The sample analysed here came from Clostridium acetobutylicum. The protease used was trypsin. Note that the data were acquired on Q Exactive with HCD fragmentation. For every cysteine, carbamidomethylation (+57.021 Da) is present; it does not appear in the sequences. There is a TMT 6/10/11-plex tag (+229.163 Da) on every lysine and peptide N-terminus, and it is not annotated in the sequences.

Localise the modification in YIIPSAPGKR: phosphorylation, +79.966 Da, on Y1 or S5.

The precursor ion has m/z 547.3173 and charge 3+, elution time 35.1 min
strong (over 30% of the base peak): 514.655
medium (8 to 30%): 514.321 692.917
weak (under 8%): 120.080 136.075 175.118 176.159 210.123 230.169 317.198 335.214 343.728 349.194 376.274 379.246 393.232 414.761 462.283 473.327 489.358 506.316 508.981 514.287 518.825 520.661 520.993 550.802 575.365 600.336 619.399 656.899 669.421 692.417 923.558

The modification is on S5: YIIPS(+79.97)APGKR. Compatible with b1+ at 393.232, b2+ at 506.316 and b3+ at 619.399: S5. Not compatible: Y1.

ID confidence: confident
Fragment assignments: 136.08 is Y immonium | 175.12 is y1+ | 230.17 is intact tag | 335.21 is y4-NH3++ | 343.73 is y4++ | 379.25 is y5++ | 393.23 is b1+ | 462.28 is y7-H3PO4++ | 506.32 is b2+ | 514.66 is precursor-H3PO4+++ | 518.83 is y8-H3PO4++ | 575.37 is y9-H3PO4++ | 619.40 is b3+ | 669.42 is y4-NH3+ | 923.56 is y7-H3PO4+